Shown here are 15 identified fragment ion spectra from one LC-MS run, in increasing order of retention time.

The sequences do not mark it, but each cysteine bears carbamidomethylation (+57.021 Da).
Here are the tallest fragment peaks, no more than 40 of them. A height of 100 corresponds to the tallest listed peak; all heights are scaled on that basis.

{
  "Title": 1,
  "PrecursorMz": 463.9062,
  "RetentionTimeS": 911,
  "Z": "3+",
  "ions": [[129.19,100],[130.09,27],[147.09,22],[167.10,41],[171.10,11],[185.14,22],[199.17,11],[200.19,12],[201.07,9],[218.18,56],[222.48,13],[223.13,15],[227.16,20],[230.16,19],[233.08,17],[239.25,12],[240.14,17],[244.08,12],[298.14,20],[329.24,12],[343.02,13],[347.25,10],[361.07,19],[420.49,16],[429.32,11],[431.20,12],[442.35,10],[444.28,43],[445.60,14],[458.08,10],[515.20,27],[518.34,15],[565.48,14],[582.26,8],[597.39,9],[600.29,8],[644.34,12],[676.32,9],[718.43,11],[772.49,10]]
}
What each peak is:
129.19	y1-H2O
147.09	y1
200.19	y2-H2O
218.18	y2
233.08	a2
329.24	y3-H2O
347.25	y3
429.32	b7-H2O^2
444.28	y4
458.08	precursor-H2O^3
515.20	y5
565.48	y10^2
600.29	b5-H2O
644.34	y6
772.49	y7
Interpretation: EMTKQKEAPEAK, 99%
Organism: Mus musculus | Measured neutral mass: 1388.697 Da

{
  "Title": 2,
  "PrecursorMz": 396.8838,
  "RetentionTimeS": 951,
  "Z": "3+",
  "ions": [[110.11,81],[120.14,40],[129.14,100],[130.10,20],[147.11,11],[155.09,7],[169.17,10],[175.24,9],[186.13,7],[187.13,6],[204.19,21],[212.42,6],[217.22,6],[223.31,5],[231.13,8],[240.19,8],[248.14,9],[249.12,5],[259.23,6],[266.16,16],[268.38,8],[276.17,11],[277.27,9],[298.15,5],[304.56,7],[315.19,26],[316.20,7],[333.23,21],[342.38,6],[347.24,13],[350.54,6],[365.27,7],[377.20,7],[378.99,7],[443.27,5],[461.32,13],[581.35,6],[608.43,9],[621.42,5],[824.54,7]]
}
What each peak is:
110.11	imm(H)
120.14	imm(F)
129.14	y1-H2O
147.11	y1
186.13	y2-H2O
204.19	y2
248.14	b2-H2O
266.16	b2
315.19	y3-H2O
333.23	y3
347.24	b3-H2O
365.27	b3
443.27	y4-H2O
461.32	y4
581.35	b5
608.43	y5
824.54	y7
Interpretation: HKVSEFKEGK, 99%
Measured neutral mass: 1187.630 Da

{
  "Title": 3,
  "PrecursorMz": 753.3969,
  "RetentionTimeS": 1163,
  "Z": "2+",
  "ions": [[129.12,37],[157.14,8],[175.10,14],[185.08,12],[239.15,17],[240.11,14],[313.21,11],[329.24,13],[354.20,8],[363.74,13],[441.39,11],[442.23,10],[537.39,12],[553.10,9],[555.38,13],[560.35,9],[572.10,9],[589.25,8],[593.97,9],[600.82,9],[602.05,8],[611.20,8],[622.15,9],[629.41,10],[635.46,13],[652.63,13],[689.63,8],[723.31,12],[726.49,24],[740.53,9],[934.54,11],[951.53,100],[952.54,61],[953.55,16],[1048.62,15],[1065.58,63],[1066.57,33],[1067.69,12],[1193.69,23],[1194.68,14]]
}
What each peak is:
175.10	y1
185.08	b2
313.21	b3
441.39	b4
537.39	b5-H2O
555.38	b5
560.35	y4
635.46	b6-NH3
723.31	y5
934.54	y7-NH3
951.53	y7
952.54	y7 13C
1048.62	y8-NH3
1065.58	y8
1066.57	y8 13C
1193.69	y9
1194.68	y9 13C
Interpretation: LAQKNPMYQKER, 99%
Organism: Mus musculus | Measured neutral mass: 1504.779 Da

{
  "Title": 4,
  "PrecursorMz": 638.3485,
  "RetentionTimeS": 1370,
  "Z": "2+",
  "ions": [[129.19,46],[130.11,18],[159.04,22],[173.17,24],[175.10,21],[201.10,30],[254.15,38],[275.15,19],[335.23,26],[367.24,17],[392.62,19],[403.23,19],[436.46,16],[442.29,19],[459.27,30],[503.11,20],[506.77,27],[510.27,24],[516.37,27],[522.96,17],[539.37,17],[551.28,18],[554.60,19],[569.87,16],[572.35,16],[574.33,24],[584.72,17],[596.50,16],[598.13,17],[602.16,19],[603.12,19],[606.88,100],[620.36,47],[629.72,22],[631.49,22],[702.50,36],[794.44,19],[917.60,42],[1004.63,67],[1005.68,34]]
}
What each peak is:
129.19	y1-H2O
159.04	b2
254.15	b3-H2O
275.15	y2
403.23	y3
459.27	y8^2
503.11	y9^2
516.37	y4
574.33	b6
603.12	y11^2
629.72	precursor-H2O^2
631.49	y5
702.50	y6
917.60	y8
1004.63	y9
1005.68	y9 13C
Interpretation: ASLSSQADLQKK, 99%
Organism: Mus musculus | Measured neutral mass: 1274.682 Da

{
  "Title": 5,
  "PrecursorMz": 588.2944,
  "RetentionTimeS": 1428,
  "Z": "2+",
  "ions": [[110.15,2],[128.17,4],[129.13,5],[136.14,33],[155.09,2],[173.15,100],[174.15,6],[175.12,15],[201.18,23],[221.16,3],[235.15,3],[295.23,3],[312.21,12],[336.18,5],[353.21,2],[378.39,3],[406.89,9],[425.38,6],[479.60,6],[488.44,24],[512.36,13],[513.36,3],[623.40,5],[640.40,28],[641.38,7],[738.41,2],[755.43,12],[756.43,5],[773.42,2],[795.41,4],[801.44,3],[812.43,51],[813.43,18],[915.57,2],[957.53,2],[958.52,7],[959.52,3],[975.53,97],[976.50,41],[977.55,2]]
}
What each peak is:
110.15	imm(H)
136.14	imm(Y)
173.15	a2
175.12	y1
201.18	b2
295.23	y2-NH3
312.21	y2
336.18	a3
378.39	y6^2
406.89	y7^2
425.38	y3
488.44	y8^2
512.36	y4
513.36	y4 13C
623.40	y5-NH3
640.40	y5
641.38	y5 13C
738.41	y6-NH3
755.43	y6
756.43	y6 13C
795.41	y7-NH3
812.43	y7
813.43	y7 13C
957.53	y8-H2O
958.52	y8-NH3
959.52	y8-NH3 13C
975.53	y8
976.50	y8 13C
Interpretation: TVYGDQSLHR, 99%
Organism: Mus musculus | Measured neutral mass: 1174.574 Da

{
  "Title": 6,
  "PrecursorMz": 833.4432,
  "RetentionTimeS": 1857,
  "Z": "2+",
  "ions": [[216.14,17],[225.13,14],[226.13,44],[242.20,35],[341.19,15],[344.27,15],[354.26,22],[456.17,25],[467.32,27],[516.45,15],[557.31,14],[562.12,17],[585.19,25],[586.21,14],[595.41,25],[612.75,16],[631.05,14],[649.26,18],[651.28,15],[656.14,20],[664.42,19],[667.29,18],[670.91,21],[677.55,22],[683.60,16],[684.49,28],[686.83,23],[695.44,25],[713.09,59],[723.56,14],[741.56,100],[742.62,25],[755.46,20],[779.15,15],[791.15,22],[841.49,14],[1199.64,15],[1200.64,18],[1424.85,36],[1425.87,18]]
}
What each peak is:
225.13	b2-NH3
242.20	b2
467.32	b4
516.45	y4
664.42	y11^2
713.09	y12^2
723.56	y6-H2O
741.56	y6
742.62	y6 13C
1199.64	y10
1424.85	y12
1425.87	y12 13C
Interpretation: LQPQDDEVPQKLQK, 90%
Organism: Mus musculus | Measured neutral mass: 1664.872 Da

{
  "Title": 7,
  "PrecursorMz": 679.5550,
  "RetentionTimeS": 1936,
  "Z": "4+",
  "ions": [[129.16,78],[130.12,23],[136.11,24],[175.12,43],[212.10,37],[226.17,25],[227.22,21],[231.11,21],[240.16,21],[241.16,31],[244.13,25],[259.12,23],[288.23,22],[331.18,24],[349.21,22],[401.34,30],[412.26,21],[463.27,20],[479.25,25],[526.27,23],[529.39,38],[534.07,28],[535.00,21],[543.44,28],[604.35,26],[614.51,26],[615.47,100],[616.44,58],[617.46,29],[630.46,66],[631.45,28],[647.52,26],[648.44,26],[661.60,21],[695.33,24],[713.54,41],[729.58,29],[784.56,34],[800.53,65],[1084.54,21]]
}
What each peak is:
175.12	y1
240.16	b2-H2O
241.16	b2-NH3
288.23	y2
401.34	y3
529.39	y4
630.46	y5
631.45	y5 13C
648.44	b11^2
1084.54	b9
Interpretation: EKDSPHM[Oxidation]QDPNQADEEAM[Oxidation]TQIIR, 90%
Organism: Mus musculus | Measured neutral mass: 2714.191 Da

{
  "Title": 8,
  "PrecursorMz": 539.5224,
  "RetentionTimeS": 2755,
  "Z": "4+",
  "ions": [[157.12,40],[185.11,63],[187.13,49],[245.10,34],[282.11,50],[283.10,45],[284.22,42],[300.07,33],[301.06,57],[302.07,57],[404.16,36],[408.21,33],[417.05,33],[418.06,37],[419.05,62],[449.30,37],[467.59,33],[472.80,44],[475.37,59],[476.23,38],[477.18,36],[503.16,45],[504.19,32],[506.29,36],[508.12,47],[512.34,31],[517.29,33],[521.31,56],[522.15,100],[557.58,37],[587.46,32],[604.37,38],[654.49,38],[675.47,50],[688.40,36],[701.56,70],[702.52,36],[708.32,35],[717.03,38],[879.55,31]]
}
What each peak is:
185.11	a2
404.16	y3
475.37	y4
506.29	b9^2
604.37	y5
675.47	y6
Interpretation: DPFQESGLHLSPTAAEAKEK, 90%
Organism: Mus musculus | Measured neutral mass: 2154.060 Da

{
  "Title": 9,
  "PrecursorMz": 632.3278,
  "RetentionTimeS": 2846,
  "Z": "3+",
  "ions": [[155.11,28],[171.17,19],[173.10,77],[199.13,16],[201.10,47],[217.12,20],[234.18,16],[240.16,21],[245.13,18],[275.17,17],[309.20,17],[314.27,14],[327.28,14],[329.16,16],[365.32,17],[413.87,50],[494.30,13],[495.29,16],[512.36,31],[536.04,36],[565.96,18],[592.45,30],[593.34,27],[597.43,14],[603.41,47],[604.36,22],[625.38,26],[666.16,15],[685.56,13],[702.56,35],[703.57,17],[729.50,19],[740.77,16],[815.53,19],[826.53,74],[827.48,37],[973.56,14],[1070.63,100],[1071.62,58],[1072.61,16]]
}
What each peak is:
173.10	a2
201.10	b2
217.12	y2-NH3
234.18	y2
365.32	y7^2
413.87	y8^2
536.04	y10^2
565.96	y16^3
592.45	y6 or y11^2
729.50	y7
826.53	y8
827.48	y8 13C
973.56	y9
1070.63	y10
1071.62	y10 13C
Interpretation: AEPTQNALPFPHSSAISK, 90%
Organism: Mus musculus | Measured neutral mass: 1893.962 Da

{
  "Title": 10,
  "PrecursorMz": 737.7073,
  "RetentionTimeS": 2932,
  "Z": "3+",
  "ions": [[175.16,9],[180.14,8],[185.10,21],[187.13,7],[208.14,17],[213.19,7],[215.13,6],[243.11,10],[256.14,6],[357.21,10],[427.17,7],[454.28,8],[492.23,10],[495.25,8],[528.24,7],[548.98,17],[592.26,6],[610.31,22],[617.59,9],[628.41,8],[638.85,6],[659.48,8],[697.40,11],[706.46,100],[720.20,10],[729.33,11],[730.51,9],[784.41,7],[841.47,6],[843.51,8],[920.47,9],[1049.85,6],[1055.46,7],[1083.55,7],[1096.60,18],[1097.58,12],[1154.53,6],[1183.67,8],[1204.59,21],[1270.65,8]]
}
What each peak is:
185.10	a2
187.13	y2-NH3
213.19	b2
495.25	y5-H2O
548.98	y11^2
610.31	y6
841.47	y8
1096.60	y11
1097.58	y11 13C
1183.67	y12
1270.65	y13
Interpretation: VLSASEVAALSSPASCAPHTAGK, 90%
Organism: Mus musculus | Measured neutral mass: 2210.100 Da

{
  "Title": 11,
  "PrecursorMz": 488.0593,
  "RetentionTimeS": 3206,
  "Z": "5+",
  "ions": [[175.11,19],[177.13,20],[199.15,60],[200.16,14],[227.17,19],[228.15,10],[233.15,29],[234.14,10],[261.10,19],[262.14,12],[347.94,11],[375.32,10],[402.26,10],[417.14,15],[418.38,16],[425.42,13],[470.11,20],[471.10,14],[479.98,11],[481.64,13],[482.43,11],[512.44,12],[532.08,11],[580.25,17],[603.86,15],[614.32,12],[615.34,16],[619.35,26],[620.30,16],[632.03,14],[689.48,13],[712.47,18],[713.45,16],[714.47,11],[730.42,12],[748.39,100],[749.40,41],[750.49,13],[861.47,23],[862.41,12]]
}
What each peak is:
175.11	y1 or b2
375.32	y3
402.26	b4
425.42	y7^2
512.44	y4
580.25	y15^3
603.86	y16^3
632.03	y11^2
689.48	y12^2
712.47	y6
Interpretation: SSVQLLASCIDKGDLHSLHSLR, 99%
Organism: Mus musculus | Measured neutral mass: 2435.260 Da

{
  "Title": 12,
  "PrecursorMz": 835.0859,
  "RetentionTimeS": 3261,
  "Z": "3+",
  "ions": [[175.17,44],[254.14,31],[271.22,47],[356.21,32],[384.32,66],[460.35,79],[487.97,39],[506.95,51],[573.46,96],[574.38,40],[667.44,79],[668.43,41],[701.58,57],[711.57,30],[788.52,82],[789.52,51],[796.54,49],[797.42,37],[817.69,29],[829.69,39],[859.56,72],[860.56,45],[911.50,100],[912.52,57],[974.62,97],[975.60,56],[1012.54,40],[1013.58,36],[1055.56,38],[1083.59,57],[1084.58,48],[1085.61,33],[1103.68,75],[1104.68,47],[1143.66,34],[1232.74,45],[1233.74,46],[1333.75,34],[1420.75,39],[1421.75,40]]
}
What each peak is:
175.17	y1
254.14	b2-NH3
271.22	b2
356.21	a3
384.32	b3
460.35	y4
487.97	y9^2
506.95	b8^2
573.46	y5
574.38	y5 13C
667.44	b5 or y12^2
701.58	y6
788.52	y7
789.52	y7 13C
796.54	b6
859.56	y8
860.56	y8 13C
911.50	b7
912.52	b7 13C
974.62	y9
975.60	y9 13C
1012.54	b8
1083.59	b9
1084.58	b9 13C
1103.68	y10
1104.68	y10 13C
1232.74	y11
1333.75	y12
1420.75	y13
1421.75	y13 13C
Interpretation: NRLPWEDTASTEEDASKLTALR, 99%
Organism: Mus musculus | Measured neutral mass: 2502.236 Da

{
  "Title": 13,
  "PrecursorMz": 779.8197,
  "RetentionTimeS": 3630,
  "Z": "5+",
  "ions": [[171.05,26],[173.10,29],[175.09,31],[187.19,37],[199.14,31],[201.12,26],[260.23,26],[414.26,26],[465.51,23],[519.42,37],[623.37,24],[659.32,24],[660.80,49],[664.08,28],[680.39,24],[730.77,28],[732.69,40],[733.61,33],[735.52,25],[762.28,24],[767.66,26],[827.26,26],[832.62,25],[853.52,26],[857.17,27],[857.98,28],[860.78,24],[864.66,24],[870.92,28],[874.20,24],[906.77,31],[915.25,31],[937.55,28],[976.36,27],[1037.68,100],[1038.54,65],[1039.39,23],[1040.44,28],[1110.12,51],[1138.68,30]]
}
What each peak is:
171.05	b2
175.09	y1
414.26	b5
519.42	y9^2
659.32	b14^2
660.80	y18^3
827.26	y7
860.78	y23^3
976.36	y26^3
1037.68	y9
1038.54	y9 13C
1138.68	y10
Interpretation: [Acetyl]-AGGEGGVTLGQPHLSRQDLATLDVTKLTPLSHEVISR, 90%
Organism: Mus musculus | Measured neutral mass: 3894.062 Da

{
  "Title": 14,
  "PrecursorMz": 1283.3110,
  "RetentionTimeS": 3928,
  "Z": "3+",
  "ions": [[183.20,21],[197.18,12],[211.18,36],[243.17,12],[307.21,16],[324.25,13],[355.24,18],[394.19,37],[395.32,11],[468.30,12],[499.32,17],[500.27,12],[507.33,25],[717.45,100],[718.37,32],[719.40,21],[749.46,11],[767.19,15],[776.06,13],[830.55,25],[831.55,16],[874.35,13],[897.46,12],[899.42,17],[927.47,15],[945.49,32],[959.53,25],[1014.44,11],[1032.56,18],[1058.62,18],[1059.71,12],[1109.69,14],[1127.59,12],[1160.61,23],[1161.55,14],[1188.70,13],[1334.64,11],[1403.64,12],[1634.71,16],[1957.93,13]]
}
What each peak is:
307.21	y2
394.19	y3
395.32	y3 13C
499.32	b5
507.33	y4
717.45	y6
718.37	y6 13C
776.06	b17^2
830.55	y7
831.55	y7 13C
874.35	b10 or y17^2
927.47	b11-H2O
945.49	b11
959.53	y8
1014.44	b12-H2O
1032.56	b12
1058.62	y9
1059.71	y9 13C
1127.59	b24-H2O^2
1160.61	b13
1161.55	b13 13C
1334.64	b15
1403.64	b16-H2O
Interpretation: KGALEGSSGSASQSSSEIEVPLLGSSGSAEVELPLLSCK, 90%
Organism: Mus musculus | Measured neutral mass: 3846.911 Da

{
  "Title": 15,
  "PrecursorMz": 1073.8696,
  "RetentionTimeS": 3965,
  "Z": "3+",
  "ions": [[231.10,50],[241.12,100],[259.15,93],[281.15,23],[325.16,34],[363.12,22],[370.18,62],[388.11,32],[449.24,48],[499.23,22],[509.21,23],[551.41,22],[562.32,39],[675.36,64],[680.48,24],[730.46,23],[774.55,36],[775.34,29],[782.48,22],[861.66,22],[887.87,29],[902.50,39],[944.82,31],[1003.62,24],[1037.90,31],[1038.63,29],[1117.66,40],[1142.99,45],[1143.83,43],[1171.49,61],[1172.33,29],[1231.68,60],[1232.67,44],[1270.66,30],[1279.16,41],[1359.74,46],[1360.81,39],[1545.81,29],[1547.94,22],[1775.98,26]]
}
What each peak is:
231.10	a2
241.12	b2-H2O
259.15	b2
370.18	b3-H2O
388.11	b3
449.24	y3
499.23	b4-H2O
562.32	y4
675.36	y5
680.48	y11^2
774.55	y6
887.87	y15^2
902.50	y7
944.82	y16^2
1003.62	y8
1037.90	y18^2
1117.66	y9
1142.99	y20^2
1171.49	y21^2
1231.68	y10
1232.67	y10 13C
1279.16	y23^2
1359.74	y11
1360.81	y11 13C
1545.81	y13
Interpretation: EEEEFNTGPLSVLTQSVKNNTQVLINCR, 99%
Organism: Mus musculus | Measured neutral mass: 3218.587 Da

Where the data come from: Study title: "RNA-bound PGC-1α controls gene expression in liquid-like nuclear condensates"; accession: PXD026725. In terms of species, the sample is from Mus musculus. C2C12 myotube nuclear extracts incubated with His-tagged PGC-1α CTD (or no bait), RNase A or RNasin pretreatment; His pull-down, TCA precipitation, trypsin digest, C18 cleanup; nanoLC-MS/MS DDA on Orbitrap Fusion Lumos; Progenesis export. The peptides result from digestion with trypsin. Fragments were measured at unit resolution, so match them within 0.5 m/z.